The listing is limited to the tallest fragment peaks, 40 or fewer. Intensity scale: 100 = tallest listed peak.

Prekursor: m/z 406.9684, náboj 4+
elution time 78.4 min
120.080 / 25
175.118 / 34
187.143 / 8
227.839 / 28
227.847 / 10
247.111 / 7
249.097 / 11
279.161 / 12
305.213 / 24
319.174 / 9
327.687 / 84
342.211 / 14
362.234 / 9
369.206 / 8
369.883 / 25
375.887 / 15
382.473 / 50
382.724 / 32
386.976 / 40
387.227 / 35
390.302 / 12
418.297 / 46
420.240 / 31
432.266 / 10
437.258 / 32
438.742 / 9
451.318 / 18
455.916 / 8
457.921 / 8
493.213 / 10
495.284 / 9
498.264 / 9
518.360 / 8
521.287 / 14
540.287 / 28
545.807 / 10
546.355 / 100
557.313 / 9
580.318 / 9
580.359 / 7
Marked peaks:
ion	m/z
y1 +R	175.118
y4 +PRE	557.313
y4 2+	279.161
y5 2+ +P	327.687
b1 +[+304.2071]-D	420.240
b2 +T	521.287
y4-NH3	540.287
y5-NH3 2+	319.174
y6-H3PO4 2+	369.206
b4-NH3 2+	387.227
b5-H3PO4 2+	437.258
precursor-H3PO4 4+	382.473
cleaved tag	305.213
precursor-H3PO4 4+ isotope	382.724
Candidates, best first:
1. [+304.2071]-DTLRT[+79.9663]PPRER (very high)
Modified residues: a TMTpro tag on the N-terminus and phosphorylation on T5 | Molecular formula: C59[13C]7H115N20[15N]2O23P | Calculated mass: 1623.8419 Da | Intensity explained: 46% | Bond coverage: 5 of 9 | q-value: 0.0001 | Protein: Serine/arginine repetitive matrix protein 2 (SRRM2, Q9UQ35) | Taxon: Homo sapiens | Precursor neutral mass: 1623.844 Da

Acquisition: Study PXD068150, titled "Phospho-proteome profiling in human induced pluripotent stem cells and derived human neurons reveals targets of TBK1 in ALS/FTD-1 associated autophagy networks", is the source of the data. Sampled organism(s): Homo sapiens. The sample: method: TMTpro 18-plex, Orbitrap HCD MS2. Digestion protease: trypsin. Acquired with HCD fragmentation.